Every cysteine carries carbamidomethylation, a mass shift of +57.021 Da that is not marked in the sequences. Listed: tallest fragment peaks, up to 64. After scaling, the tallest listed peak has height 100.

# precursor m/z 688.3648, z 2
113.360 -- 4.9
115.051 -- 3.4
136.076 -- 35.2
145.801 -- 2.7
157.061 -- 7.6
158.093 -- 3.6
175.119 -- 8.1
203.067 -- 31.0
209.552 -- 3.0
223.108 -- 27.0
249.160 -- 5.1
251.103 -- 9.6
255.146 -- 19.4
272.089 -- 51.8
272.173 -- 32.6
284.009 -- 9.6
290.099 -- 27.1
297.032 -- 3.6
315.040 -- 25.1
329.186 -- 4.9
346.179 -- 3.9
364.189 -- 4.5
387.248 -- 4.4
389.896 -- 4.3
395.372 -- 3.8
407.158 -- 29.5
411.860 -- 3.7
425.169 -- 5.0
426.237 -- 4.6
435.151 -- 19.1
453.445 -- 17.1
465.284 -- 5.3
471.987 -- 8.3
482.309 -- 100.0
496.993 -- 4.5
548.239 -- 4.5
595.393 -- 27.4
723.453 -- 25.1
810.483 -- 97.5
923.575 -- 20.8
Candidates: {"SDSYISQLPLPR": 0.99}
Modified residues: none; Chemical formula: C61H98N16O20; Calculated mass: 1374.7143 Da; Precursor mass error: +0.5 ppm; Share of listed intensity explained: 79%; Bonds covered: 9 of 11; From protein: Ankyrin repeat and SOCS box protein 3 (ASB3, Q9Y575); Residues: 481-492; Species: Homo sapiens; Observed mass: 1374.715 Da; Residues whose order the peaks leave open: S1-D2, P9-L10
Labelled peaks: 175.119 is y1+ | 272.173 is y2+ | 482.309 is y4+ | 595.393 is y5+ | 723.453 is y6+ | 810.483 is y7+ | 923.575 is y8+ | 203.067 is b2+ | 290.099 is b3+ | 158.093 is y1-NH3+ | 255.146 is y2-NH3+ | 465.284 is y4-NH3+ | 272.089 is b3-H2O+ | 435.151 is b4-H2O+ | 548.239 is b5-H2O+ | 223.108 is int(SY-CO) | 251.103 is int(SY) | 346.179 is int(SYI-H2O) | 364.189 is int(SYI) | 426.237 is int(SQLP) | 136.076 is immonium Y

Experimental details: Origin (species): Homo sapiens. Protein cleavage by trypsin. Peptide fragmentation: HCD.